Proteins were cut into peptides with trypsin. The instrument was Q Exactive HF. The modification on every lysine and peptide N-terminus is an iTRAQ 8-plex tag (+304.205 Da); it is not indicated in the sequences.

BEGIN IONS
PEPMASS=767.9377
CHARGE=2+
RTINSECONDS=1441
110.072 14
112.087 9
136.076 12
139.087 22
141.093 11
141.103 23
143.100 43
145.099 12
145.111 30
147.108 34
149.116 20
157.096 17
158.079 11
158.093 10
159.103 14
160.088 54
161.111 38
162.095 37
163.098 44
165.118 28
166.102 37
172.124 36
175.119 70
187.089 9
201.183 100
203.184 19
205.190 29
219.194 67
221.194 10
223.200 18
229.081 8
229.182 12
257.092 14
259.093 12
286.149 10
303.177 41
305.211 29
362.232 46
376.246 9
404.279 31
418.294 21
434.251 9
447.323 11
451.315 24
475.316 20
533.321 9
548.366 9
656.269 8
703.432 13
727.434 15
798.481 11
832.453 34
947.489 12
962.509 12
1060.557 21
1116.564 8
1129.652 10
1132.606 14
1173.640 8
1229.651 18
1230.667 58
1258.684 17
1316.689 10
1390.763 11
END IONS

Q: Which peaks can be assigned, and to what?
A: 175.119 = y1 | 303.177 = y2 | 832.453 = y7 | 947.489 = y8 | 1060.557 = y9 | 1173.640 = y10 | 362.232 = b1 | 475.316 = b2 | 703.432 = b4 | 158.093 = y1-NH3 | 286.149 = y2-NH3 | 447.323 = a2 | 112.087 = immonium R-NH3 | 305.211 = cleaved tag

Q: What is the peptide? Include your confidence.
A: GIIDSTVIEQR
Confidence: 99%
Close rivals: n/a

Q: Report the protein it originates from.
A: Calcium-transporting ATPase (A0A3Q1HXX8), residues 780 to 790 (shared; other genes: 4).

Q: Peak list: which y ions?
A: y1, y2, y7, y8, y9 and y10.

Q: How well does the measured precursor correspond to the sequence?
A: theoretical_mz=767.9407; error=-4.0 ppm.

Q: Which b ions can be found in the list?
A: b1, b2 and b4.